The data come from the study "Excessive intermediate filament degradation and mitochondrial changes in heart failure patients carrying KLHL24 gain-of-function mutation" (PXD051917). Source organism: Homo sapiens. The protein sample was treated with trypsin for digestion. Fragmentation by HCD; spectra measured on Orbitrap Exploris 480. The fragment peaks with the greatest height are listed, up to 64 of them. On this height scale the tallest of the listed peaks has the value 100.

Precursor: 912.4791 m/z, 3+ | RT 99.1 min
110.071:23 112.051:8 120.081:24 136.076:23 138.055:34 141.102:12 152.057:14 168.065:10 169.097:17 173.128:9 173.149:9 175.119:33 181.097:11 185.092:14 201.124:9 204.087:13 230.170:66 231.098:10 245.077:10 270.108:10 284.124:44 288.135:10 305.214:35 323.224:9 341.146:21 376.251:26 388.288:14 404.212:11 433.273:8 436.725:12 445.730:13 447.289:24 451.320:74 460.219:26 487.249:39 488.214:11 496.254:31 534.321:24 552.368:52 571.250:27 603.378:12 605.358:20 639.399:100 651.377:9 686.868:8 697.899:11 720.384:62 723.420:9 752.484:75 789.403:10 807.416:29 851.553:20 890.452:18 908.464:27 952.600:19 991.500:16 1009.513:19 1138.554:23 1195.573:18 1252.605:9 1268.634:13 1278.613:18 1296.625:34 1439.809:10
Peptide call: [+304.2071]-AASADSTTEGTPADGFTVLSTK[+304.2071], probability 99%
PTMs: a TMTpro tag on the N-terminus and a TMTpro tag on K22
Calculated monoisotopic mass: 2734.4158 Da
Precursor mass error: -0.1 ppm
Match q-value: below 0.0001
Protein match: Core histone macro-H2A.1 (MACROH2A1, O75367)
Position in protein: 168-189
Annotation:
m/z 639.399: y3
m/z 752.484: y4
m/z 451.320: y1
m/z 720.384: b5
m/z 552.368: y2
m/z 284.124: int PAD
m/z 305.214: whole tag
m/z 1296.625: b11
m/z 807.416: b6
m/z 908.464: b7
m/z 376.251: b1
m/z 447.289: b2
m/z 534.321: b3
m/z 120.081: immonium F
m/z 1138.554: b9
m/z 341.146: int PADG
m/z 605.358: b4
m/z 851.553: y5
m/z 1009.513: b8
m/z 952.600: y6
m/z 1195.573: b10
m/z 1278.613: b11-H2O
m/z 890.452: b7-H2O
m/z 169.097: int PA
m/z 991.500: b8-H2O
m/z 1268.634: a11
m/z 141.102: int PA-CO
m/z 488.214: int PADGF
m/z 1439.809: y11
m/z 231.098: int TE
m/z 789.403: b6-H2O
m/z 173.128: int TV-CO
m/z 201.124: int TV